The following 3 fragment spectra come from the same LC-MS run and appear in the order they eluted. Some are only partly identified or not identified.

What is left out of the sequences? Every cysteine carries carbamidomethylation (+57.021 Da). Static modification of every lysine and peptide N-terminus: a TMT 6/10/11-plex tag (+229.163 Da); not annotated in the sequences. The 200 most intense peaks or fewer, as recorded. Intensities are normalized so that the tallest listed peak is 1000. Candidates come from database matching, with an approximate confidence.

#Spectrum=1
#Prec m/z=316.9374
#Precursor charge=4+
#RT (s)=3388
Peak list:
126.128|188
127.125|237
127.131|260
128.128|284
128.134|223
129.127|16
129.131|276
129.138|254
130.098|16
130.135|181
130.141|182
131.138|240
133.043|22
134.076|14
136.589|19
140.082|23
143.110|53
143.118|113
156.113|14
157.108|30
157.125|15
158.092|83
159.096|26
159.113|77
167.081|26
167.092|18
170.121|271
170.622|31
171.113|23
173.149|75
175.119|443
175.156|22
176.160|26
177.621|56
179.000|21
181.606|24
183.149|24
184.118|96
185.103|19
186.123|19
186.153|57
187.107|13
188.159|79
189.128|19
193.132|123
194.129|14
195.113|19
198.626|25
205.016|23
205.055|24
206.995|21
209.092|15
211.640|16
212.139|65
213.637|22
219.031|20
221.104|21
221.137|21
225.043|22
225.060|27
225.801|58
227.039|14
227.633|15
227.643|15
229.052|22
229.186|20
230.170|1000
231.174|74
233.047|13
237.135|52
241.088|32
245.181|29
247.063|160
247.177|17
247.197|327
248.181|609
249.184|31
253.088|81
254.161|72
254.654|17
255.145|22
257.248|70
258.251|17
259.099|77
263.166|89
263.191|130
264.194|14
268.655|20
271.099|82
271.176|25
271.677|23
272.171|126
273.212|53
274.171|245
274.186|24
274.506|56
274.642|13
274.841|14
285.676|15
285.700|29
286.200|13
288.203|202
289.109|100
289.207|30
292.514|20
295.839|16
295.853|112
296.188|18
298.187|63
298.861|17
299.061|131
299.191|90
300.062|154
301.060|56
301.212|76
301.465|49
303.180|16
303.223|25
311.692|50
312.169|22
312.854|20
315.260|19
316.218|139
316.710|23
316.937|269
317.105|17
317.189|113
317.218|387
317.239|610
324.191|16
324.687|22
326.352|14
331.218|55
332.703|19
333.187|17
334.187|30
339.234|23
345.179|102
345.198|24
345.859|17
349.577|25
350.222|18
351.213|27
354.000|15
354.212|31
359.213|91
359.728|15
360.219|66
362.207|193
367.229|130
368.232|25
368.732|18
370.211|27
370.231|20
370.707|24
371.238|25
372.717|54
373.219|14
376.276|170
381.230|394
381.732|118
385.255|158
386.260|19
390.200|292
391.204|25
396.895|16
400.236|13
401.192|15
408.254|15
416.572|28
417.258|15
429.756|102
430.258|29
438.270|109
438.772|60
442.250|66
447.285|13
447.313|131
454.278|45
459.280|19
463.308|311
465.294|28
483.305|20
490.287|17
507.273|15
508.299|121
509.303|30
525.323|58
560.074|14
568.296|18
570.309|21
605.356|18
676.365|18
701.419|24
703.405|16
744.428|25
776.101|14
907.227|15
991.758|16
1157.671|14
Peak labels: 175.12 = y(1), 272.17 = y(2), 136.59 = y(2) 2+, 525.32 = y(4), 263.17 = y(4) 2+, 171.11 = y(5) 4+, 438.27 = y(7) 2+, 292.51 = y(7) 3+, 390.20 = b(1), 370.71 = b(4) 2+, 157.11 = y(1)-H2O, 158.09 = y(1)-NH3, 254.16 = y(2)-H2O, 255.15 = y(2)-NH3, 508.30 = y(4)-NH3, 254.65 = y(4)-NH3 2+, 332.70 = y(5)-NH3 2+, 381.23 = y(6)-NH3 2+, 429.76 = y(7)-NH3 2+, 362.21 = a(1), 316.94 = precursor 4+, 351.21 = int. PPR, 701.42 = int. PPRPRP, 133.04 = imm(C(cam)), 230.17 = cleaved tag, 126.13 = reporter, 127.13 = reporter, 127.13 = reporter, 128.13 = reporter, 128.13 = reporter, 129.13 = reporter, 129.13 = reporter, 129.14 = reporter, 130.14 = reporter, 130.14 = reporter, 131.14 = reporter, 159.10 = y(1)-NH3 13C, 231.17 = cleaved tag 13C, 317.19 = precursor 4+ 13C, 381.73 = y(6)-NH3 2+ 13C, 391.20 = b(1) 13C, 430.26 = y(7)-NH3 2+ 13C, 438.77 = y(7) 2+ 13C, 509.30 = y(4)-NH3 13C
Possible identities: {"CPPRPRPR": "45%"}

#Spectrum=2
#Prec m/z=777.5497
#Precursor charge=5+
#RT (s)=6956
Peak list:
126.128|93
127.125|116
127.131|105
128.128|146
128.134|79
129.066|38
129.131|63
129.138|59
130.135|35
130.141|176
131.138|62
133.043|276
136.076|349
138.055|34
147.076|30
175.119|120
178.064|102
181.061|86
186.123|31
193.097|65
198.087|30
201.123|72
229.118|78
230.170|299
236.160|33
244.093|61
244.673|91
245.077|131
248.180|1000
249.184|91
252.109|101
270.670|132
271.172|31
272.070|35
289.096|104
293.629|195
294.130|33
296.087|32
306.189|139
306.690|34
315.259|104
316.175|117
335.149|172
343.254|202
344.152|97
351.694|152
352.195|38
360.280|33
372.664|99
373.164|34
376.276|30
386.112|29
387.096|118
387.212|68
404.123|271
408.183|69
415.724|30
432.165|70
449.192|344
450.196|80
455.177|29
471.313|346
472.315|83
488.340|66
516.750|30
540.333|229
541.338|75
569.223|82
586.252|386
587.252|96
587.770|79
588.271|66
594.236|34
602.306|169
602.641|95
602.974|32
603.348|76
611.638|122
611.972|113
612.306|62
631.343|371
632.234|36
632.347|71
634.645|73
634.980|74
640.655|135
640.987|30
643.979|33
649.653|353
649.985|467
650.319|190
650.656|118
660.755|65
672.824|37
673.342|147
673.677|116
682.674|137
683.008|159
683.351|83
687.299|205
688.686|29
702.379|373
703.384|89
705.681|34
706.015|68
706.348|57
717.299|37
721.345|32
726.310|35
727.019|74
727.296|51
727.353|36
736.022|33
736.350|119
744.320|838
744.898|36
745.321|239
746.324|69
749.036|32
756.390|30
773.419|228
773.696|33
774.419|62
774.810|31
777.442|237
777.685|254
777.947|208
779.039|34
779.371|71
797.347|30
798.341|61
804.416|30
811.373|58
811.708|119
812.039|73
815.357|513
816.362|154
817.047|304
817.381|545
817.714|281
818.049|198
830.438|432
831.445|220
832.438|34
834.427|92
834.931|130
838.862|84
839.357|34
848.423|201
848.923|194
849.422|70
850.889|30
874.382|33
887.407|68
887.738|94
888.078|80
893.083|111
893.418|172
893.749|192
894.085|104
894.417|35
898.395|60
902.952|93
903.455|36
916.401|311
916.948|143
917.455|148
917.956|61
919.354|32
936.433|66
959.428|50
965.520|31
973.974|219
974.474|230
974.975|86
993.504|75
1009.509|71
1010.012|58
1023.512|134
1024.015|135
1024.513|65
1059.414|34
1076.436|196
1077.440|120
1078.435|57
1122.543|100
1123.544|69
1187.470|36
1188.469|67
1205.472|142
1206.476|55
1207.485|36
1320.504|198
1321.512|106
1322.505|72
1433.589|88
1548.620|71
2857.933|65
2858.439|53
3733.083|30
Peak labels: none
Possible identities: no peptide assigned

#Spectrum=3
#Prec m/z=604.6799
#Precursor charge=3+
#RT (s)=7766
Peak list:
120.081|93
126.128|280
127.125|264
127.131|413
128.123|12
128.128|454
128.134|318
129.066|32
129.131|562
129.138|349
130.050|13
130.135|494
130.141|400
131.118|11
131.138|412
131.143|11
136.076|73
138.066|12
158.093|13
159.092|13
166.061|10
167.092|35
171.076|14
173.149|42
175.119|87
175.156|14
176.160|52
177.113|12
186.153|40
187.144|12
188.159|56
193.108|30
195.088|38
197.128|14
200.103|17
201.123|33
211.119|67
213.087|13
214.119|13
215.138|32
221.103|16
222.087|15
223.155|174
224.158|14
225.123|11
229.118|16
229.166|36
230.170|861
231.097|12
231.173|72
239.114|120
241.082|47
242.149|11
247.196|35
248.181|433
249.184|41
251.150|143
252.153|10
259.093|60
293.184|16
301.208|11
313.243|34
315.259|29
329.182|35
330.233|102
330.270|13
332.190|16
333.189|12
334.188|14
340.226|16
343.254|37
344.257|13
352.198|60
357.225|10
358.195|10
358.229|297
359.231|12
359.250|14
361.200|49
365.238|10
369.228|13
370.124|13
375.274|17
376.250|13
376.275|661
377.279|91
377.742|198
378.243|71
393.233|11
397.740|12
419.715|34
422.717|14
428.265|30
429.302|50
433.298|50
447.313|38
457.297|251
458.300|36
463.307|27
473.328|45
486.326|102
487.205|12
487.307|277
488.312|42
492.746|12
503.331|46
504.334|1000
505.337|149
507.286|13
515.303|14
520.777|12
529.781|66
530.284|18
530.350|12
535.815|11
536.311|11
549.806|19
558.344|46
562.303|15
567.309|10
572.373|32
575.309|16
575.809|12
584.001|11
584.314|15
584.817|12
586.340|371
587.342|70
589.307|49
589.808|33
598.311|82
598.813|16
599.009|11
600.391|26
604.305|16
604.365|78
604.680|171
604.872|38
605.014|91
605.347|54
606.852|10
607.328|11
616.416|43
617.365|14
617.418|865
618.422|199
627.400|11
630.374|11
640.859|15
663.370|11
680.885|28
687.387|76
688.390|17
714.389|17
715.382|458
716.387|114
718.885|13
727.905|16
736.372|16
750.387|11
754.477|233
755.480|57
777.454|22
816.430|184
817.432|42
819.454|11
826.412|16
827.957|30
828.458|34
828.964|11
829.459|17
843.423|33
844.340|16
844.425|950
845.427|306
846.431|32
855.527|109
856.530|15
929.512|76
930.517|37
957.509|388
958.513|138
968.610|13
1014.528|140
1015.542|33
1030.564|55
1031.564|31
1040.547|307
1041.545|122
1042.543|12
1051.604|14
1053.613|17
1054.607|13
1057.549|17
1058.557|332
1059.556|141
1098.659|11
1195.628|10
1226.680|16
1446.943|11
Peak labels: 376.28 = y(1), 504.33 = y(2), 617.42 = y(3), 754.48 = y(4), 377.74 = y(4) 2+, 855.53 = y(5), 428.27 = y(5) 2+, 968.61 = y(6), 727.91 = y(10) 2+, 358.23 = b(1), 457.30 = b(2), 586.34 = b(3), 715.38 = b(4), 844.43 = b(5), 957.51 = b(6), 1058.56 = b(7), 598.31 = b(8) 2+, 718.89 = b(10) 2+, 359.25 = y(1)-NH3, 486.33 = y(2)-H2O, 487.31 = y(2)-NH3, 600.39 = y(3)-NH3, 369.23 = y(4)-NH3 2+, 826.41 = b(5)-H2O, 1040.55 = b(7)-H2O, 589.31 = b(8)-H2O 2+, 330.23 = a(1), 429.30 = a(2), 558.34 = a(3), 687.39 = a(4), 816.43 = a(5), 929.51 = a(6), 1030.56 = a(7), 599.01 = precursor-NH3 3+, 604.68 = precursor 3+, 187.14 = int. LT-CO, 197.13 = int. LT-H2O, 201.12 = int. VE-CO, 211.12 = int. TH-CO, 215.14 = int. LT, 221.10 = int. TH-H2O, 223.16 = int. HL-CO, 229.12 = int. VE, 231.10 = int. EE-CO, 239.11 = int. TH, 241.08 = int. EE-H2O, 242.15 = int. LQ, 251.15 = int. HL, 259.09 = int. EE, 334.19 = int. LTH-H2O, 352.20 = int. LTH, 487.21 = int. VEEE, 230.17 = cleaved tag, 126.13 = reporter, 127.13 = reporter, 127.13 = reporter, 128.12 = reporter, 128.13 = reporter, 128.13 = reporter, 129.13 = reporter, 129.14 = reporter, 130.14 = reporter, 130.14 = reporter, 131.14 = reporter, 131.14 = reporter, 224.16 = int. HL-CO 13C, 231.17 = cleaved tag 13C, 252.15 = int. HL 13C, 359.23 = b(1) 13C, 377.28 = y(1) 13C, 378.24 = y(4) 2+ 13C, 458.30 = b(2) 13C, 488.31 = y(2)-NH3 13C, 505.34 = y(2) 13C, 587.34 = b(3) 13C, 589.81 = b(8)-H2O 2+ 13C, 598.81 = b(8) 2+ 13C, 605.01 = precursor 3+ 13C, 605.35 = precursor 3+ 13C2, 618.42 = y(3) 13C, 688.39 = a(4) 13C, 716.39 = b(4) 13C, 755.48 = y(4) 13C, 817.43 = a(5) 13C, 845.43 = b(5) 13C, 846.43 = b(5) 13C2, 856.53 = y(5) 13C, 930.52 = a(6) 13C, 958.51 = b(6) 13C, 1031.56 = a(7) 13C, 1041.55 = b(7)-H2O 13C, 1042.54 = b(7)-H2O 13C2, 1059.56 = b(7) 13C
Possible identities: {"QVEEELTHLQK": "99%"}
Error: -0.9 ppm
Protein: Isoform 2 of Tropomyosin alpha-4 chain (TPM4, P67936-2)

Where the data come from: Origin (species): Homo sapiens. Proteogenomic study of lung adenocarcinoma in never-smokers lacking EGFR and ALK alterations, integrating genome, transcriptome and TMT-based proteome and phosphoproteome of tumors and adjacent normal tissue. Tumors were classified into proliferation, immune, angiogenesis and metabolism subgroups with distinct outcomes. Each run is one high-pH fraction of a TMT 10-plex set mixing several patients' samples. The sample: material: lung tissue; clinical group: never-smoker lung adenocarcinoma without EGFR or ALK alteration; extract: tryptic peptides, high-pH reversed-phase fraction, global proteome; fraction: 1. Protease: trypsin. The peptide ions were fragmented by HCD; the mass spectrometer was Q Exactive.